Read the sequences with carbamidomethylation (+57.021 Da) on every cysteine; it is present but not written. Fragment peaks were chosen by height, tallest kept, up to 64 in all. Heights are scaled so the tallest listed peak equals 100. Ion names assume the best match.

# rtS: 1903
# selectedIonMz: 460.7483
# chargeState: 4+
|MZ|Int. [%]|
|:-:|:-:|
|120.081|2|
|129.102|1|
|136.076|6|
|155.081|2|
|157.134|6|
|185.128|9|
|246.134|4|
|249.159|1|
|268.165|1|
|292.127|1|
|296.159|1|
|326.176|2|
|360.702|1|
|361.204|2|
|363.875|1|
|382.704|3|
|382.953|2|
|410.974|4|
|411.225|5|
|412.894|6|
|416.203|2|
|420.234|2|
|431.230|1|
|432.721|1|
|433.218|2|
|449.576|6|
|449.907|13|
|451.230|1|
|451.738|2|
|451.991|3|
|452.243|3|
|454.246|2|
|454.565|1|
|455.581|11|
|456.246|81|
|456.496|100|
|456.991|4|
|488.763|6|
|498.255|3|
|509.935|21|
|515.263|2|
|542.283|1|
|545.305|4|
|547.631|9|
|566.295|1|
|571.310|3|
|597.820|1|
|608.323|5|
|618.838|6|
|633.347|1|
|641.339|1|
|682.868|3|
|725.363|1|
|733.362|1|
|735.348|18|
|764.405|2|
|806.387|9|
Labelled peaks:
* 420.23 = y7++
* 488.76 = y8++ +H
* 326.18 = y8+++
* 545.31 = y9++ +L
* 363.88 = y9+++
* 618.84 = y10++ +F
* 412.89 = y10+++
* 682.87 = y11++ +Q
* 455.58 = y11+++
* 764.41 = y12++ +Y
* 509.94 = y12+++
* 382.70 = y12++++
* 547.63 = y13+++ +L
* 410.97 = y13++++
* 571.31 = y14+++ +A
* 411.23 = y7-H2O++
* 296.16 = b3-NH3
* 733.36 = b6-H2O
* 456.25 = precursor-H2O++++
* 456.50 = precursor-NH3++++
* 157.13 = int. AL-CO
* 185.13 = int. AL
* 292.13 = int. YQ
* 120.08 = immonium F
* 136.08 = immonium Y
* 382.95 = y12++++ M+1
Sequences that fit: {"QALYQFLHNGSHLRR": 0.99}
Molecular formula: C82H126N28O21; Theoretical neutral mass: 1838.9652 Da; Observed mass: 1838.964 Da

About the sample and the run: Sample details: run type: standard. Note that fragmentation was by HCD. The sample consists of synthetic peptides.